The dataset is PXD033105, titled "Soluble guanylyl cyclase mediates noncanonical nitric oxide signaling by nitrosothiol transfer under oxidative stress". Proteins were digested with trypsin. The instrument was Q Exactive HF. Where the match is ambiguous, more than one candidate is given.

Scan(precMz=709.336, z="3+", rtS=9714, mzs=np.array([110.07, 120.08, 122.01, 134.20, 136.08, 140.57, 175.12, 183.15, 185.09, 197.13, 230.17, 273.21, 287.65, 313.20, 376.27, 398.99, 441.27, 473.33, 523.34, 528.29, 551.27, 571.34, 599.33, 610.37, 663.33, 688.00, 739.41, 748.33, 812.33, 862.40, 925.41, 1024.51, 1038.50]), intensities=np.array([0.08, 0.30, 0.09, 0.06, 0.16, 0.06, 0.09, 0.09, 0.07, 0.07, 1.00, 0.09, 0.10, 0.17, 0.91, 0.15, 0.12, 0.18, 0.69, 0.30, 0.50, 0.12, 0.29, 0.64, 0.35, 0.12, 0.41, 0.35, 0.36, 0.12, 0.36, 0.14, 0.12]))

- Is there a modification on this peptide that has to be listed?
  Yes - a TMT 6/10/11-plex tag on the N-terminus, oxidation on M1, methylthio (MMTS) blocking on C5, oxidation on M10 and a TMT 6/10/11-plex tag on K14.

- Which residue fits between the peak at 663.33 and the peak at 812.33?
  gap=149.00; residue=cysteine (C) with methylthio (MMTS) blocking; residue mass=149.00

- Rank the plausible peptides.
  [+229.1629]-M[+15.9949]QSAC[+45.9877]LLSDM[+15.9949]ESFK[+229.1629] (0.99)

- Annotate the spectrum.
  120.08 imm F | 230.17 cleaved tag | 376.27 y_1+ | 441.27 b_2-CH4SO+ | 523.34 y_2+ | 528.29 b_3-CH4SO+ | 599.33 b_4-CH4SO+ | 610.37 y_3+ | 663.33 b_4+ | 688.00 parent-CH4SO+++ | 739.41 y_4+ | 748.33 b_5-CH4SO+ | 812.33 b_5+ | 925.41 b_6+ | 1024.51 y_7-CH4SO+ | 1038.50 b_7+